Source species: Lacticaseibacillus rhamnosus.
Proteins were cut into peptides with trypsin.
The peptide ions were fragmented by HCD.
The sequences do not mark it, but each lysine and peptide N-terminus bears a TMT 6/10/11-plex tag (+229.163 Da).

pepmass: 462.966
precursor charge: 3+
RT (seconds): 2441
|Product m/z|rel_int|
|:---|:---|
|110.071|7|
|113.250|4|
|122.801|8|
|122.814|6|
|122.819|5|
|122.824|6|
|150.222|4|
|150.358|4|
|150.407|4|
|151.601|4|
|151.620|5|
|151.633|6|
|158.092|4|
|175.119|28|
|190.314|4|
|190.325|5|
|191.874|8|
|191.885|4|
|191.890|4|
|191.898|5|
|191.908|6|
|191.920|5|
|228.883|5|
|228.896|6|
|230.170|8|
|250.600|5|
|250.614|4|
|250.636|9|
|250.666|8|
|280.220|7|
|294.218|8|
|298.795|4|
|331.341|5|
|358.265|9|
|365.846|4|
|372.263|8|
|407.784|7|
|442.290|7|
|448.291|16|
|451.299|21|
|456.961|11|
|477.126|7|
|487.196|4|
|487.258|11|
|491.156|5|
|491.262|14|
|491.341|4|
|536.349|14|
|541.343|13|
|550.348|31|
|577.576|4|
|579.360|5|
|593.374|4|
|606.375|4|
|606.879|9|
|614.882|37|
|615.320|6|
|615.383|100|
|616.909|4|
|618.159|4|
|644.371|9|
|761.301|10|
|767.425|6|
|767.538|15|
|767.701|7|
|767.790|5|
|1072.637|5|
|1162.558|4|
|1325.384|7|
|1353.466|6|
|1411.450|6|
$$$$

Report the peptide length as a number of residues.
Number of residues: 9.

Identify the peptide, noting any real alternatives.
KGVASPTIR (0.98)

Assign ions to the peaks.
y1-NH3 at 158.09, y1 at 175.12, intact tag at 230.17, b1++ at 294.22, b3++ at 372.26, b4++ at 407.78, b5-H2O++ at 442.29, b5++ at 451.30, precursor-H2O+++ at 456.96, b7-H2O++ at 541.34, b7++ at 550.35, y6 at 644.37

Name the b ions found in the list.
b1, b3, b4, b5 and b7.